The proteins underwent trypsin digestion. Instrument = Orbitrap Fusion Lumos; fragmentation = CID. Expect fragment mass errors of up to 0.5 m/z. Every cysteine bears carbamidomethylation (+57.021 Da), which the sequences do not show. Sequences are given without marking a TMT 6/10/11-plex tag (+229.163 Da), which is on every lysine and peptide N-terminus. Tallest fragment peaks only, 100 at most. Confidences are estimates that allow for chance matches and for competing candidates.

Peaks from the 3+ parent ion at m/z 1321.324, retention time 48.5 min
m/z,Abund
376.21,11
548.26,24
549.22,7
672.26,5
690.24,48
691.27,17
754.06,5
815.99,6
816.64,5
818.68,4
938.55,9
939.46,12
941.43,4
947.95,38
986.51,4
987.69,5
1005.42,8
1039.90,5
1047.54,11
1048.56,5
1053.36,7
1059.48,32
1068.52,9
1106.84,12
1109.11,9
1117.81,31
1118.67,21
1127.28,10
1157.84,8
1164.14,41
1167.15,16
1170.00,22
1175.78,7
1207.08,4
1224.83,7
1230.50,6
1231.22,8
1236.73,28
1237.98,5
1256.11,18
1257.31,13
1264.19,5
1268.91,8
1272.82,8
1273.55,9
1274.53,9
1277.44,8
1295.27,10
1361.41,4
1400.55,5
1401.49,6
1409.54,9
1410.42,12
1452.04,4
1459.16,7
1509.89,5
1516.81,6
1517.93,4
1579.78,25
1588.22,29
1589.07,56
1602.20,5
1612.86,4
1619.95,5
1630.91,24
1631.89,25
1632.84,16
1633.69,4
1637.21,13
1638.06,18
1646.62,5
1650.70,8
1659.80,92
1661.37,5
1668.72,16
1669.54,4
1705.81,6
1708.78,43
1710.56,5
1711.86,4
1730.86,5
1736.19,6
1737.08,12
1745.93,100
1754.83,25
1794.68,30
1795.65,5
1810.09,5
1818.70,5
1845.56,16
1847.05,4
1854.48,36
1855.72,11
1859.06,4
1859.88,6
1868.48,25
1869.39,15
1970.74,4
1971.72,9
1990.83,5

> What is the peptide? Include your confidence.
ESEDKPEIEDVGS(ph)DEEEEKKDGDK - very high

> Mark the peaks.
- 690.24: b4
- 1164.14: b16++
- 947.95: y10++
- 1117.81: y14-H3PO4++
- 1631.89: b10 M+1
- 1630.91: b10
- 548.26: y3
- 691.27: b4 M+1
- 1637.21: y20++
- 1047.54: b5
- 376.21: y1
- 1273.55: b7
- 1409.54: y18++ or y19-H3PO4++
- 549.22: y3 M+1
- 815.99: b10++
- 1736.19: b22++
- 1048.56: b5 M+1
- 672.26: b4-H2O
- 754.06: y7++
- 1612.86: b10-H2O
- 1711.86: b11-H2O

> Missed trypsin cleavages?
2 left uncut: after K19 and K20.